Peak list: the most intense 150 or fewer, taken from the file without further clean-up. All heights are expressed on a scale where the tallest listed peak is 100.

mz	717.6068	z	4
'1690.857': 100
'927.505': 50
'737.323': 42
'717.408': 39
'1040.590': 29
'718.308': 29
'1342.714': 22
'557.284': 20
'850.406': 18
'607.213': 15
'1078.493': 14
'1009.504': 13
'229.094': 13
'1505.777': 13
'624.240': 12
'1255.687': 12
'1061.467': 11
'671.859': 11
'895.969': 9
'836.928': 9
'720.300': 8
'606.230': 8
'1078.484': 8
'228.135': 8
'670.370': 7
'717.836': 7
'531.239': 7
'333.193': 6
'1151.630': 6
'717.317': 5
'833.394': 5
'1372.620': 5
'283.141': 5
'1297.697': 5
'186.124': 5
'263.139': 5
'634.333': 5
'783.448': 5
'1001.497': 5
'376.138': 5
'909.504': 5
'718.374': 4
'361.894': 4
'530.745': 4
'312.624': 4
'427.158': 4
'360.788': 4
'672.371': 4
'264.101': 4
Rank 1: QHNEDIINNVANYSSQLGSLISHWK (99%)
Elemental formula: C125H191N37O41
Share of listed intensity explained: 74%
Bond coverage: 14 of 24
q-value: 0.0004
Neutral mass: 2866.398 Da
Order not shown by the fragments: Q1-D5, A11-N12, S15-Q16, G18-S19, S22-H23, W24-K25
Peak identities:
- 333.193: y2
- 557.284: y4
- 670.370: y5
- 783.448: y6
- 927.505: y8
- 1040.590: y9
- 1255.687: y11
- 1342.714: y12
- 671.859: y12^2
- 1505.777: y13
- 1690.857: y15
- 1009.504: y18^2
- 624.240: b5
- 312.624: b5^2
- 737.323: b6
- 850.406: b7
- 1078.493: b9
- 909.504: y8-H2O
- 1151.630: y10-NH3
- 836.928: y15-H2O^2
- 606.230: b5-H2O
- 607.213: b5-NH3
- 720.300: b6-NH3
- 1061.467: b9-NH3
- 530.745: b9-H2O^2
- 531.239: b9-NH3^2
- 228.135: internal IN
- 229.094: internal NN

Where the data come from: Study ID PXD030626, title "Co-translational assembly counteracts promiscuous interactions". Source species: Saccharomyces cerevisiae. Recorded for this sample: material: affinity pull-down eluate. Proteolysis: trypsin. Tandem mass spectra were obtained on Orbitrap Fusion Lumos. These are deconvoluted peaks, so an ion of higher charge, the precursor included, can appear at its 1+ m/z.